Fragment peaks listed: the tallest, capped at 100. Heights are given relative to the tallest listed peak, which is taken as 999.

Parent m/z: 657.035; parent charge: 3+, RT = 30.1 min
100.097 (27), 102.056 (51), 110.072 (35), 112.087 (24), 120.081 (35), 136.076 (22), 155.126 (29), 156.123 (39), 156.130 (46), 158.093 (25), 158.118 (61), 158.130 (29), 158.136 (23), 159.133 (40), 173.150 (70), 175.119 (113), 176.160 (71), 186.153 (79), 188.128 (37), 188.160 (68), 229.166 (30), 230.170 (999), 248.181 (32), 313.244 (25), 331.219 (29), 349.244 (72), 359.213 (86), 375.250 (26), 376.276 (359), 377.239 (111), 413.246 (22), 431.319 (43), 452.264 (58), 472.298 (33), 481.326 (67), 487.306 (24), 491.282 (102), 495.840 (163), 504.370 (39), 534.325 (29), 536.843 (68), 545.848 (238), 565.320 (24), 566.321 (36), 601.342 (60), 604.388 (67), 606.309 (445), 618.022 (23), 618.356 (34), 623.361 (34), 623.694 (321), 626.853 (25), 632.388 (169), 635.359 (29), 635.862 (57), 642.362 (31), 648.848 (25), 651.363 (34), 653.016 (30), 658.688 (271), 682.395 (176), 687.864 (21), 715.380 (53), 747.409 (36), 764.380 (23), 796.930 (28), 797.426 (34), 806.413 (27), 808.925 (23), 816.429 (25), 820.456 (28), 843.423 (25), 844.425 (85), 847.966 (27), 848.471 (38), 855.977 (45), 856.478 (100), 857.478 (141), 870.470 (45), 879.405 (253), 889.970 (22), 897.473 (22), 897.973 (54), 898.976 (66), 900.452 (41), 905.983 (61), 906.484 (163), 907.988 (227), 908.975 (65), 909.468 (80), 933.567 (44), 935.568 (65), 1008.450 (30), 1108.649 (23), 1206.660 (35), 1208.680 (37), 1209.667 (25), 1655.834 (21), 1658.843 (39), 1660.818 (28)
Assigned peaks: tag ion at 230.170 | b3 at 606.309 | y1 at 376.276 | b6 at 879.405 | y4++ at 545.848 | y7++ at 682.395 | b1 at 377.239 | b2 at 491.282 | a1 at 349.244 | y4-H2O++ at 536.843 | y3++ at 481.326 | y2 at 604.388 | immonium E at 102.056 | immonium F at 120.081 | parent-NH3+++ at 651.363 | y9++ 13C at 797.426 | b7 at 1008.450 | y9++ at 796.930 | b5 at 764.380
Match: (tmt)-FNDGTDEK(tmt)K(succ)K(tmt) (probable)
Chemical formula: C78[13C]12H144N17[15N]3O28
Calculated monoisotopic mass: 1968.0773 Da
Protein match: ATP synthase F(1) complex subunit alpha, mitochondrial (Atp5f1a, Q03265)
Taxon: Mus musculus
Measured neutral mass: 1968.083 Da

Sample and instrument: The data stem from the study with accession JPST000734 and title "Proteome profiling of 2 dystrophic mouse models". The sample was obtained from Mus musculus. Proteins were proteolysed with trypsin. Fragmentation: HCD; instrument: Q Exactive.